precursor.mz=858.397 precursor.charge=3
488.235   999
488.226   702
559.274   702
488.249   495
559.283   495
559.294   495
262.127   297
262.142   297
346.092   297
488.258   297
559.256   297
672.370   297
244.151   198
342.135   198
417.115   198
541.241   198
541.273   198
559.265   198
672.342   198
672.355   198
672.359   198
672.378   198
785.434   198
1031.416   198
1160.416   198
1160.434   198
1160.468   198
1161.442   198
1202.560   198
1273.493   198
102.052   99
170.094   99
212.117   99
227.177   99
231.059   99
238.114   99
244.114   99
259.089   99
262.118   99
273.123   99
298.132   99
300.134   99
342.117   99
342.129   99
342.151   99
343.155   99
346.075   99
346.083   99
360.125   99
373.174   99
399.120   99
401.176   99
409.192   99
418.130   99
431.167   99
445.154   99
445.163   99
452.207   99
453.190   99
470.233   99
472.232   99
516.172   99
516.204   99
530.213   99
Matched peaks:
  488.235 y4
  559.274 y5
  262.142 y2
  672.355 y6
  785.434 y7
  1160.416 b11
  1273.493 b12
  342.129 int(PED)
  343.155 b4
  373.174 y3-H2O
  445.154 int(GEEE)
  470.233 y4-H2O
Shortlist: {"LGGDEDGEEEELVDDDALLAPEDK": 0.90}
Mods: none | Theoretical neutral mass: 2572.1188 Da | Bonds covered: 8 of 23 | Protein match: Anamorsin homolog (CHLRE_11g475350v5, A0A2K3D8B6) | Neutral mass: 2572.169 Da | Order not shown by the fragments: L1-D4, E5-E11, V13-A17, P21-E22, D23-K24

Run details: The sample originates from Chlamydomonas reinhardtii. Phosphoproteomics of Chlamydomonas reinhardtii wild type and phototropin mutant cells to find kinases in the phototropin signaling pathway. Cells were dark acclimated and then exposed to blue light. Protease: trypsin. Tandem mass spectra were obtained on TripleTOF 5600.